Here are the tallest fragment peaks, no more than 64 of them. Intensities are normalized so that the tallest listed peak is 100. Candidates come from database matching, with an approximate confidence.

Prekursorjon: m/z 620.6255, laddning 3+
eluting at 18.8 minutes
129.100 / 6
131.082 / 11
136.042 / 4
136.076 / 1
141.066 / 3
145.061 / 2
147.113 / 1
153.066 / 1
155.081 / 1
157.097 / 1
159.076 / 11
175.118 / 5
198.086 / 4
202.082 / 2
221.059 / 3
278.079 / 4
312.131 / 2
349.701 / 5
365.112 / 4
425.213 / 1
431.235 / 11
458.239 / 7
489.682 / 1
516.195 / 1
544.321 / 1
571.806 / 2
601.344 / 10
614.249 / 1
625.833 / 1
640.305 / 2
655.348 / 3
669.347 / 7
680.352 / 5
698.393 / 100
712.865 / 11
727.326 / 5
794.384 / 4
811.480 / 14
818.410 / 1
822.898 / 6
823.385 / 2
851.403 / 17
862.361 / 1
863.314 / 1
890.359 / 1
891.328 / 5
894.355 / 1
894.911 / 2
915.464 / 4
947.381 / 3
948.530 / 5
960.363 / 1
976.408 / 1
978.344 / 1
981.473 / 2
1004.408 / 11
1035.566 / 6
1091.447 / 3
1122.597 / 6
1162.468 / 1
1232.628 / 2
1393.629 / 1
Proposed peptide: ASGGM[Dioxidation]SSQSSHLPGIGAQR (fairly high)
Mods: dioxidation on M5
Calculated monoisotopic mass: 1858.8592 Da
Error: -2.4 ppm
Matched intensity: 76%
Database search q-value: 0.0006
Organism: Sordaria macrospora
Measured neutral mass: 1858.855 Da
Order not fixed by the main ion series: G16-Q18
Marked peaks:
129.100 / 6 = none
131.082 / 11 = a2
136.042 / 4 = none
136.076 / 1 = none
141.066 / 3 = b2-H2O
145.061 / 2 = int SG
147.113 / 1 = none
153.066 / 1 = none
155.081 / 1 = int PG
157.097 / 1 = none
159.076 / 11 = b2
175.118 / 5 = y1
198.086 / 4 = b3-H2O
202.082 / 2 = int SGG
221.059 / 3 = int GM[Dioxidation]
278.079 / 4 = int GGM[Dioxidation]
312.131 / 2 = int SSH
349.701 / 5 = y7++
365.112 / 4 = int SGGM[Dioxidation]
425.213 / 1 = int SSHL
431.235 / 11 = y4
458.239 / 7 = none
489.682 / 1 = none
516.195 / 1 = b11-H2O++
544.321 / 1 = y5
571.806 / 2 = none
601.344 / 10 = y6
614.249 / 1 = none
625.833 / 1 = y12++
640.305 / 2 = none
655.348 / 3 = none
669.347 / 7 = y13++
680.352 / 5 = none
698.393 / 100 = y7
712.865 / 11 = y14++
727.326 / 5 = none
794.384 / 4 = y15++
811.480 / 14 = y8
818.410 / 1 = none
822.898 / 6 = y16++
823.385 / 2 = none
851.403 / 17 = y17++
862.361 / 1 = none
863.314 / 1 = none
890.359 / 1 = none
891.328 / 5 = none
894.355 / 1 = none
894.911 / 2 = y18++
915.464 / 4 = none
947.381 / 3 = none
948.530 / 5 = y9
960.363 / 1 = none
976.408 / 1 = none
978.344 / 1 = none
981.473 / 2 = none
1004.408 / 11 = none
1035.566 / 6 = y10
1091.447 / 3 = none
1122.597 / 6 = y11
1162.468 / 1 = b12
1232.628 / 2 = none
1393.629 / 1 = none

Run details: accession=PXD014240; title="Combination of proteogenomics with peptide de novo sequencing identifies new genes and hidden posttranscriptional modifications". The sample was sourced from Sordaria macrospora. Experimental condition: strain: R19027 (wild type); genotype: wild type; genome: PRJNA391581; material: mycelium; time: 7 days; medium: BMM liquid medium; method: trypsin digestion, pH 8. Proteolytic enzyme: trypsin.